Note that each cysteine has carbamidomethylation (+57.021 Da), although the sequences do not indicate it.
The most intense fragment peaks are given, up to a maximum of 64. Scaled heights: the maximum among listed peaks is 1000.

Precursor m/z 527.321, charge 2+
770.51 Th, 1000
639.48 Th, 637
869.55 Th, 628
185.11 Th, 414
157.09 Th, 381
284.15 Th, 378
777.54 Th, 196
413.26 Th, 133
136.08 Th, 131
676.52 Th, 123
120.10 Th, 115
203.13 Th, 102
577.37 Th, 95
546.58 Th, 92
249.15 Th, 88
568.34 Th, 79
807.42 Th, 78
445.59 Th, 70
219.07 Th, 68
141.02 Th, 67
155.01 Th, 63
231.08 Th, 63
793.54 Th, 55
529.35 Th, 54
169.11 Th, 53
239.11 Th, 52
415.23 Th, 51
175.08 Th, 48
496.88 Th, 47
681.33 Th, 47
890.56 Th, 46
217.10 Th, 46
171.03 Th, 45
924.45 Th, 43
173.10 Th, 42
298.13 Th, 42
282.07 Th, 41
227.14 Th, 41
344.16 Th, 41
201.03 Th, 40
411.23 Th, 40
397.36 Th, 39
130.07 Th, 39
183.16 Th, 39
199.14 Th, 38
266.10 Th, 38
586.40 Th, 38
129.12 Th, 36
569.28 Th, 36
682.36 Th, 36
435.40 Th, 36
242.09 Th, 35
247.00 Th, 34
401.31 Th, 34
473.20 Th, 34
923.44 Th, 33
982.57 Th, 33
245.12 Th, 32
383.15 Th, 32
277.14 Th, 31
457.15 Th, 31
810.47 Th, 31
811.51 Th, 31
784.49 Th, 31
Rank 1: ALVMLLEVR[Label:13C(6)15N(4)]
Certainty: 0.99
Close rivals: none found
Elemental formula: C41[13C]6H86N8[15N]4O12S | Calculated mass: 1052.6292 Da | Matched intensity: 55% | Bonds covered: 5 of 8 | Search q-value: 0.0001 | Neutral mass: 1052.627 Da | Residues the ladder does not order: E7-R9
What each peak is:
413.26: y3
639.48: y5
770.51: y6
869.55: y7
982.57: y8
415.23: b4
157.09: a2
185.11: y1 or b2
284.15: y2 or b3

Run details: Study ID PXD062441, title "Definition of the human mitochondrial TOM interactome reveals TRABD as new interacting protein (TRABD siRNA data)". Sampled organism(s): Homo sapiens. Conditions of this sample: strain: HEK293 Flp-In T-REx; material: whole cell lysate; medium: SILAC DMEM high glucose with 10% dialyzed FBS; time: 72 h after siRNA transfection; silac mix: TRABD siRNA versus non-targeting siRNA. Cleavage enzyme: trypsin. Instrument = Orbitrap Ascend; fragmentation = HCD. Fragment tolerance: 0.5 m/z.